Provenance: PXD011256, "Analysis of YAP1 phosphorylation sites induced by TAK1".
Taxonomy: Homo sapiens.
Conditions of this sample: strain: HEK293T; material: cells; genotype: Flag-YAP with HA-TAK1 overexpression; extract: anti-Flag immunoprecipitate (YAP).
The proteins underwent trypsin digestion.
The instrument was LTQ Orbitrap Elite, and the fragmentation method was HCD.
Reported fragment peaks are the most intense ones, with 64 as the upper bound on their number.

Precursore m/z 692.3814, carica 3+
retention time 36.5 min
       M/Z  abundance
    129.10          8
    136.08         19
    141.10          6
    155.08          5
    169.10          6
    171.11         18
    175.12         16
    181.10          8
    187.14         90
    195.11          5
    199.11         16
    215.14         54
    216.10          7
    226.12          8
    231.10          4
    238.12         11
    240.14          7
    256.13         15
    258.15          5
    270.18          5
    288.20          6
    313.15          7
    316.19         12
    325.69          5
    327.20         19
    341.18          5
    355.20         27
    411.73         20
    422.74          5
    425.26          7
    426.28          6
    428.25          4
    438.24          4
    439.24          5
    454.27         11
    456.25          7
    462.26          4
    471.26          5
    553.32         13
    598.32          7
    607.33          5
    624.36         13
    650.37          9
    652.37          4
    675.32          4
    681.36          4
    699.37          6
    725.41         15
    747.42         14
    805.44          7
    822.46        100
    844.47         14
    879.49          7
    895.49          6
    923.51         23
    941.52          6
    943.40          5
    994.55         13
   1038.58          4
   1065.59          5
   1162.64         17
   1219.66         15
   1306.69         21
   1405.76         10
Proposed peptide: TLTPTGVVSGPAATPTAQHLR 99%
Chemical formula: C90H151N27O29
Calculated mass: 2074.1171 Da
Precursor error: +2.5 ppm
Bond coverage: 16 of 20
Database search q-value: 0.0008
Source protein: Transcriptional coactivator YAP1 (YAP1, P46937)
Peak labels: y1 175.12; y2 288.20; y3 425.26; y4 553.32; y5 624.36; y6 725.41; y7 822.46; y7++ 411.73; y8 923.51; y8++ 462.26; y9 994.55; y10 1065.59; y11 1162.64; y12 1219.66; y13 1306.69; y14 1405.76; b2 215.14; b3 316.19; y5-NH3 607.33; y7-NH3 805.44; b7-H2O 652.37; b10-H2O 895.49; a2 187.14; int PA-CO 141.10; int GP 155.08; int PA 169.10; int TP-CO 171.11; int TP-H2O 181.10; int TP 199.11; int GPA 226.12; int PTG-H2O 238.12; int PAA 240.14; int PTG 256.13; int TGV 258.15; int SGPA 313.15; int VSGP 341.18; int PTGV 355.20; int PAATP 438.24; int PTGVV 454.27